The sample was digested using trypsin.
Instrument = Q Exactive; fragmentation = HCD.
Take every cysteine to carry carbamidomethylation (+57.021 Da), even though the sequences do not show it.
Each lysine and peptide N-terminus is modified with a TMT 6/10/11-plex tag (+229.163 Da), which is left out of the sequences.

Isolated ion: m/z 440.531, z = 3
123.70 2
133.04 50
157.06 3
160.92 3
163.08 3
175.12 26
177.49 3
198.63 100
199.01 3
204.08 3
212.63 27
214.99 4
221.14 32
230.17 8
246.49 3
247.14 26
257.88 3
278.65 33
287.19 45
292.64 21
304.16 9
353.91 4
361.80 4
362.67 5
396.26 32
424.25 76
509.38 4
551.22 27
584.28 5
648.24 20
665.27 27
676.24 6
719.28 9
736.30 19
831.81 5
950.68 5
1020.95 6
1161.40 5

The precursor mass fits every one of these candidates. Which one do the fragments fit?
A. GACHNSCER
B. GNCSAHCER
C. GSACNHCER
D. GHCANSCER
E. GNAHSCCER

Option D. Count the b and y ions that match: 5 for A, 3 for B, 3 for C, 10 for D and 3 for E.

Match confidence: 99%
Ions assigned:
175.12: y1
304.16: y2
551.22: y4
665.27: y5
736.30: y6
287.19: b1
424.25: b2
212.63: b2++
584.28: b3
292.64: b3++
648.24: y5-NH3
719.28: y6-NH3
396.26: a2
133.04: immonium C(cam)
230.17: whole tag